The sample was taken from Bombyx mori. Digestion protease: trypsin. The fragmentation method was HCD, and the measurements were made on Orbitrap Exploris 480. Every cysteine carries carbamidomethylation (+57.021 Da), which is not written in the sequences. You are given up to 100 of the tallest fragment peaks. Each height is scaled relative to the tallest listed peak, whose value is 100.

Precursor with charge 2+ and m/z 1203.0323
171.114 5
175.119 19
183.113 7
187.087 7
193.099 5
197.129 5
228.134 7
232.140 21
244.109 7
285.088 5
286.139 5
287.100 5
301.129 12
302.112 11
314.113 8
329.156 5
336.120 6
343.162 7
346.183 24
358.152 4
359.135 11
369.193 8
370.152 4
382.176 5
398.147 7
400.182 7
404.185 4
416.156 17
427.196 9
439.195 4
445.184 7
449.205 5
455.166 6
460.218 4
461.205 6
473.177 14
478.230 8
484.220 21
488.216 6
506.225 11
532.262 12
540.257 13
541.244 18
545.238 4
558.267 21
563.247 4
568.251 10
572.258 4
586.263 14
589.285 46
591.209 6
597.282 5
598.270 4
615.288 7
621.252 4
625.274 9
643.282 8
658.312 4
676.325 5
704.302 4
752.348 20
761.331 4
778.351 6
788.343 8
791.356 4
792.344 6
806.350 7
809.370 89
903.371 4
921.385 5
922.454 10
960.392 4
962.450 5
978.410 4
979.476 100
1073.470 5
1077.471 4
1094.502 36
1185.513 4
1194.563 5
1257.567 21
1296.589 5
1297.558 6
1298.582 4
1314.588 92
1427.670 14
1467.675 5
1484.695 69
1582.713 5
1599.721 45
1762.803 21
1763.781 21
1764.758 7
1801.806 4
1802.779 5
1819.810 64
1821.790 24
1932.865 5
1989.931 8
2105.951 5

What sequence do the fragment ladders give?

For precursor m/z 1203.0323 and charge 2+: neutral mass 2404.050 Da.

We read the y series from the C-terminus, starting from water plus a proton (19.018):
y1 175.119: +156.101 = R
y2 232.140: +57.021 = G
y3 346.183: +114.043 = N
y4 532.262: +186.079 = W
y5 589.285: +57.023 = G
y6 752.348: +163.063 = Y
y7 809.370: +57.022 = G
y8 922.454: +113.084 = L/I
y9 979.476: +57.022 = G
y10 1094.502: +115.026 = D
y11 1257.567: +163.065 = Y
y12 1314.588: +57.021 = G
y13 1427.670: +113.082 = L/I
y14 1484.695: +57.025 = G
y15 1599.721: +115.026 = D
y17 1819.810: +220.089 = maybe G + Y; order not shown
Interval from the last y ion to the full peptide (MH+): 585.25 = residues not identified by this step

Start at 1.007 (a proton) and follow the b series from the N-terminus:
b? 301.129: +300.122 = maybe H + Y, or N + W; order not shown
b? 416.156: +115.027 = D
b? 473.177: +57.021 = G
b? 586.263: +113.086 = L/I
b? 643.282: +57.019 = G
b? 806.350: +163.068 = Y

Sequence with mass gaps: <300.122>DGLGYDGLGYDGLGYGWNGR. Leu and Ile weigh the same, so both are written L.

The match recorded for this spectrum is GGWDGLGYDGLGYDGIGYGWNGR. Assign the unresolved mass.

Gap 300.122 -> GGW (300.122)
The whole peptide comes to 2404.051 Da, against 2404.050 measured.

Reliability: confident, 99%
Fragment annotation:
175.119	y1 +R
232.140	y2 +G
346.183	y3 +N
532.262	y4 +W
589.285	y5 +G
752.348	y6 +Y
809.370	y7 +G
922.454	y8 +I
979.476	y9 +G
1094.502	y10 +D
1257.567	y11 +Y
1314.588	y12 +G
1427.670	y13 +L
1484.695	y14 +G
1599.721	y15 +D
1819.810	y17 +GY
301.129	b3 +GGW
416.156	b4 +D
473.177	b5 +G
586.263	b6 +L
643.282	b7 +G
806.350	b8 +Y
329.156	y3-NH3
572.258	y5-NH3
792.344	y7-NH3
962.450	y9-NH3
1077.471	y10-NH3
1296.589	y12-H2O
1297.558	y12-NH3
1467.675	y14-NH3
791.356	y15-H2O²⁺
1801.806	y17-H2O
1802.779	y17-NH3
398.147	b4-H2O
455.166	b5-H2O
568.251	b6-H2O
625.274	b7-H2O
788.343	b8-H2O
903.371	b9-H2O
960.392	b10-H2O
1073.470	b11-H2O
445.184	a5
558.267	a6
615.288	a7
778.351	a8
171.114	GL internal
228.134	GLG internal
244.109	GW internal
286.139	DGL internal
302.112	WD internal
336.120	GYD internal
343.162	DGLG internal
358.152	GWN internal
359.135	GWD internal
449.205	LGYD internal